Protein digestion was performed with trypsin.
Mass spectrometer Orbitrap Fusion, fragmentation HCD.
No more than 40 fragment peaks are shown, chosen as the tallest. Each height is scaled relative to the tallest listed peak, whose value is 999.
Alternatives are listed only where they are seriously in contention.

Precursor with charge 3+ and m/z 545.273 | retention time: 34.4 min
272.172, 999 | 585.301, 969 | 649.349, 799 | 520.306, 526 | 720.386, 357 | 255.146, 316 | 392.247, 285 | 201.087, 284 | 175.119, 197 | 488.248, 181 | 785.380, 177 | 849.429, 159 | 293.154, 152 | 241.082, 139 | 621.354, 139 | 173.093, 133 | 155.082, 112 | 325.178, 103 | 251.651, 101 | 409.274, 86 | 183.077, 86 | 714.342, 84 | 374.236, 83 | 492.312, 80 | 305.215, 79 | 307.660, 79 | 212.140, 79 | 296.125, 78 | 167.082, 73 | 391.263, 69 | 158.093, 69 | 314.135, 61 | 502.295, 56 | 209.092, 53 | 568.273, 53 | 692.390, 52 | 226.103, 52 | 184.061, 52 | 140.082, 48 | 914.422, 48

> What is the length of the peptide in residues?
12 residues.

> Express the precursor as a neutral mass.
1632.797 Da; that is (m/z − 1.00728) times 3.

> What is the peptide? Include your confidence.
(tmtpro)-SQEAEAEPSEPR
Confidence in the match: 0.99

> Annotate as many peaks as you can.
175.119 y1 | 272.172 y2 | 488.248 y4 | 585.301 y5 | 293.154 y5^2+ | 714.342 y6 | 785.380 y7 | 914.422 y8 | 392.247 b1 | 520.306 b2 | 649.349 b3 | 720.386 b4 | 849.429 b5 | 158.093 y1-NH3 | 255.146 y2-NH3 | 568.273 y5-NH3 | 502.295 b2-H2O | 492.312 a2 | 621.354 a3 | 692.390 a4 | 173.093 int EA-CO | 183.077 int EA-H2O | 201.087 int EA | 296.125 int EPS-H2O | 314.135 int EPS | 305.215 intact tag